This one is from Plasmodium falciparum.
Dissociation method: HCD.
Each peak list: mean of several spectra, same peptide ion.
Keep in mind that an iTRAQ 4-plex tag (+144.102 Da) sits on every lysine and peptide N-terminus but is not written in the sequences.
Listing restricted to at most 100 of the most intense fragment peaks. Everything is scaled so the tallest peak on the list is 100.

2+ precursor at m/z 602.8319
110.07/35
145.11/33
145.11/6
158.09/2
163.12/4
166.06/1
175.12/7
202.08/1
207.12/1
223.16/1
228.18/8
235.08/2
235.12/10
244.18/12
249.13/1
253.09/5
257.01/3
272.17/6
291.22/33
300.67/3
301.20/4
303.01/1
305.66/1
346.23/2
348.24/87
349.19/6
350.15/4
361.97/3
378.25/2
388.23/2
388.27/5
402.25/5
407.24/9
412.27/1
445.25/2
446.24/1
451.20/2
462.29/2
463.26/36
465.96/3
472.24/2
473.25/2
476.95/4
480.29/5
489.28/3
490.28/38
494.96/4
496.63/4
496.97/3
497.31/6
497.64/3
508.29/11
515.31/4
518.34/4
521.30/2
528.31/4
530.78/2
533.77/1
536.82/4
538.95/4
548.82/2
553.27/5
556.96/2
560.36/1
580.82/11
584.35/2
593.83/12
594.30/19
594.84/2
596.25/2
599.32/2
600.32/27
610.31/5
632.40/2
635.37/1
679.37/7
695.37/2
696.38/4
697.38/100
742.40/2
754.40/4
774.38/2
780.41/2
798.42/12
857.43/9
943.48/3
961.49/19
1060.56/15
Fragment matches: H immonium = 110.07, intact tag = 145.11, internal PH-CO = 207.12, internal PH = 235.12, b1 = 244.18, internal HD = 253.09, y1 = 291.22, y4^2+ = 300.67, y2 = 348.24, y5^2+ = 349.19, internal PHD = 350.15, b2 = 407.24, y3-H2O = 445.25, y3-NH3 = 446.24, internal TPHD = 451.20, y3 = 463.26, y7-H2O^2+ = 472.24, a3 = 480.29, b3-H2O = 490.28, b3 = 508.29, precursor-H2O^2+ = 593.83, y4 = 600.32, y5-H2O = 679.37, y5 = 697.38, b5 = 742.40, y6-H2O = 780.41, y6 = 798.42, b6 = 857.43, y7-H2O = 943.48, y7 = 961.49
Leading candidate: VYTPHDGK
Match probability: 99%
Alternative assignments: -
Molecular formula: C49[13C]6H85N13[15N]2O15
Monoisotopic mass: 1203.6492 Da
Bond coverage: 7 of 7